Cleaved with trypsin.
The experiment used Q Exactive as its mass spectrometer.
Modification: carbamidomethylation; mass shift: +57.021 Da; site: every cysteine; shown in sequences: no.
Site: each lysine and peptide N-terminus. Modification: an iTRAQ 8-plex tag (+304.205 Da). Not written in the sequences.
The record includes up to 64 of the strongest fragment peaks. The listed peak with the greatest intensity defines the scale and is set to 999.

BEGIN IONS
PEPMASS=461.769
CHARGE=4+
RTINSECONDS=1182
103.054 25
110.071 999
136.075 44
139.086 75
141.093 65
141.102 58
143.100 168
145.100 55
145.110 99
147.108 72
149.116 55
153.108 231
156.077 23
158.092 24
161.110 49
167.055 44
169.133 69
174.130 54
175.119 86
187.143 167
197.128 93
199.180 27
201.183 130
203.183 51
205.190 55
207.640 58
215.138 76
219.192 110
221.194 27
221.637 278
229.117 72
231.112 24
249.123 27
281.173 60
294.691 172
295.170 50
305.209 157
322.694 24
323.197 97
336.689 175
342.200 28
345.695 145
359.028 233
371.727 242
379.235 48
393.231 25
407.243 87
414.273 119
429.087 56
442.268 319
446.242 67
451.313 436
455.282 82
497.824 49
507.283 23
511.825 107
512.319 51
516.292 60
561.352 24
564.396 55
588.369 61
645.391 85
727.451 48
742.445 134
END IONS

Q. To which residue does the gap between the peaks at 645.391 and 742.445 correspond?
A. The difference is 97.054, which corresponds to proline (P), residue mass 97.053.

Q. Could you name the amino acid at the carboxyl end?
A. That is lysine (K).

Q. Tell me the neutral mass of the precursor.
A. Taking the proton mass 1.00728 off the m/z and then multiplying by 4 gives 1843.047 Da.

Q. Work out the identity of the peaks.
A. 110.071 imm. H, 451.313 y1, 442.268 b1, 221.637 b1++, 371.727 y4++, 336.689 b3-H2O++, 294.691 y2++, 187.143 int TI-CO, 305.209 whole tag, 345.695 b3++, 742.445 y4, 414.273 a1, 323.197 y3++, 197.128 int TI-H2O, 407.243 y5++, 645.391 y3, 215.138 int TI, 229.117 int LD, 588.369 y2, 516.292 b6++, 295.170 b2++, 342.200 int ILD, 249.123 int FT, 393.231 b4-H2O++, 231.112 int FT-H2O, 507.283 b6-H2O++

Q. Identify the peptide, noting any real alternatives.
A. HFTILDAPGHK
Est. probability: 99%